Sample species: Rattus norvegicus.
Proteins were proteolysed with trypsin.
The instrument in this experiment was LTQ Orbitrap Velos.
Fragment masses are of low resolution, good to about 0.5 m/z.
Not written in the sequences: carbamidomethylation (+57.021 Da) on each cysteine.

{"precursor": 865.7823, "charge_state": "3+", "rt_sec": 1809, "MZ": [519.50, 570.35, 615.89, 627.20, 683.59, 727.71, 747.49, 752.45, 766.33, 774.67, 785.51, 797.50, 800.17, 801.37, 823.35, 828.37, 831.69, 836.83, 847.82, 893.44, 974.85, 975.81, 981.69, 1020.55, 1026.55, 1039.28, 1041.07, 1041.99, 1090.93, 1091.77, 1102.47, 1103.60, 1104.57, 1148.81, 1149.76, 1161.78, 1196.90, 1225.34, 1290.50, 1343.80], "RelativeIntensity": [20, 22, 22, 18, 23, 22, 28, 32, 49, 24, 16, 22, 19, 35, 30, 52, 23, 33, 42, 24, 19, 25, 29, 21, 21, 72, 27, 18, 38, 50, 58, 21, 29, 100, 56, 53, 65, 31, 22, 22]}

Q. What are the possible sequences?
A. IWDTTQKEHILKYEYQPFAGK - almost certain, 99%

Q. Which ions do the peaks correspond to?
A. y5+ 519.50, b9++ 570.35, y10++ 615.89, b10++ 627.20, b11++ 683.59, b12++ 747.49, y19+++ 766.33, b18+++ 774.67, y13++ 797.50, y20+++ 828.37, b14++ 893.44, b15++ 974.85, b16++ 1039.28, y18++ 1090.93, y9+ 1102.47, y9+ isotope 1103.60, y19++ 1148.81, b19++ 1196.90, b20++ 1225.34, y11+ 1343.80